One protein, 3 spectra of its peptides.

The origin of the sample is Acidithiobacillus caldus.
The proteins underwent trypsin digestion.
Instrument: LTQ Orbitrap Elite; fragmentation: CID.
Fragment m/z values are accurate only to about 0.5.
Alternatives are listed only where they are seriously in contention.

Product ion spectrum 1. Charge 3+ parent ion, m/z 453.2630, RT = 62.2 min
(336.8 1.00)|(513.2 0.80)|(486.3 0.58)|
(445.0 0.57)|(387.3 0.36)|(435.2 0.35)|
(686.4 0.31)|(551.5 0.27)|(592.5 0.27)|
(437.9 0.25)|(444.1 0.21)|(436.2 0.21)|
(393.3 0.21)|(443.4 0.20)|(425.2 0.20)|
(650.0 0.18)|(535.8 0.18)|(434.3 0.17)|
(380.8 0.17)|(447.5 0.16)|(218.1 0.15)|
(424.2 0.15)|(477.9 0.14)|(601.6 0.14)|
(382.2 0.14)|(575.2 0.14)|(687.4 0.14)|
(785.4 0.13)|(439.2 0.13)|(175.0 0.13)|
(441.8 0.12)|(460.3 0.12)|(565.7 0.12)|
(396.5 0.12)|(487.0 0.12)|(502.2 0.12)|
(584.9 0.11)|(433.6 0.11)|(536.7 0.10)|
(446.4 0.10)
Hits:
1. RFRPDALDVLR: very strong, 99%
Peak assignments: 336.8 b5++, 486.3 b8++, 387.3 y3, 686.4 y6, 592.5 b10++ or y10-H2O++, 535.8 b9++, 447.5 precursor-H2O+++, 601.6 y10++, 687.4 y6 iso1, 175.0 y1, 460.3 b3, 502.2 y4

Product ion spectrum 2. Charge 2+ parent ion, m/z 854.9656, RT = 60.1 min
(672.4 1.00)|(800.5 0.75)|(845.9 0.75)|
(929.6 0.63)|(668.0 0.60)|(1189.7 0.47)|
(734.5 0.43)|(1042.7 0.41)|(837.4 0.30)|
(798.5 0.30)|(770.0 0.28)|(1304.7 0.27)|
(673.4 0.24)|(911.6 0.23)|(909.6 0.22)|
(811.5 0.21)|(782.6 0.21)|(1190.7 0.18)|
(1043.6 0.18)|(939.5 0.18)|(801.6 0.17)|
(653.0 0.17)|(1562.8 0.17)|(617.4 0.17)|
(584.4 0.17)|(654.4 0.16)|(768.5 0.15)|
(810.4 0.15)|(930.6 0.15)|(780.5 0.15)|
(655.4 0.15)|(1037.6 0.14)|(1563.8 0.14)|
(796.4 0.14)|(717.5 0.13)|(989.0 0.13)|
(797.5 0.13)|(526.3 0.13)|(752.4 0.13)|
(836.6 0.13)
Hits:
1. LGAYDFIEKPLSLDK: very strong, 99%
Peak assignments: 672.4 y6, 800.5 y7, 845.9 precursor-H2O++, 929.6 y8, 668.0 b12++, 1189.7 y10, 734.5 y12++, 1042.7 y9, 798.5 y14++, 770.0 y13++, 1304.7 y11, 673.4 y6 iso1, 911.6 y8-H2O, 909.6 b8, 782.6 y7-H2O, 1190.7 y10 iso1, 1043.6 y9 iso1, 801.6 y7 iso1, 653.0 y11++, 1562.8 b14, 654.4 y6-H2O, 930.6 y8 iso1, 780.5 b7, 1037.6 b9, 1563.8 b14 iso1, 752.4 a7

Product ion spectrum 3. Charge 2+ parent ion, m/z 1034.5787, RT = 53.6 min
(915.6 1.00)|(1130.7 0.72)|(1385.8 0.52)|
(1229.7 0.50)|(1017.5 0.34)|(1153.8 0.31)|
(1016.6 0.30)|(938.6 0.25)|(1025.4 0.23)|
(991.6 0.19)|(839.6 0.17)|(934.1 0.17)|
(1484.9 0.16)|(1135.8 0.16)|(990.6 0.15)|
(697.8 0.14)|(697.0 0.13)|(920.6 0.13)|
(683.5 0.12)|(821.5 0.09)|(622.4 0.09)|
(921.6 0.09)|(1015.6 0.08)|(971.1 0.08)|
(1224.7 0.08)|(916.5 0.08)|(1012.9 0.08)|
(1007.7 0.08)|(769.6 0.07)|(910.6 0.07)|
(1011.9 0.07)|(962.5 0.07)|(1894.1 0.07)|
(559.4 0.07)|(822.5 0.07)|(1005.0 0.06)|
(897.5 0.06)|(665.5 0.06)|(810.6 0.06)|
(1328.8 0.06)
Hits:
1. LLQTQVGVVSQPSGDSLAIR: very strong, 99%
Peak assignments: 915.6 y9, 1130.7 y11, 1385.8 y14, 1229.7 y12, 1153.8 b11, 938.6 b9, 839.6 b8, 1484.9 y15, 1135.8 b11-H2O, 920.6 b9-H2O, 683.5 b6, 821.5 b8-H2O, 916.5 y9 iso1, 1007.7 b10-H2O, 910.6 a9, 1894.1 b19, 559.4 y5, 897.5 y9-H2O, 665.5 b6-H2O, 1328.8 y13

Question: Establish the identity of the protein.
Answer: Transcriptional regulator (BAE27_15010, A0A1E7YIX6).

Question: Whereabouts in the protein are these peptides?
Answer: LGAYDFIEKPLSLDK (98-112), LLQTQVGVVSQPSGDSLAIR (132-151), RFRPDALDVLR (337-347).

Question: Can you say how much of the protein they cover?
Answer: 46 of the 468 residues, or 10%.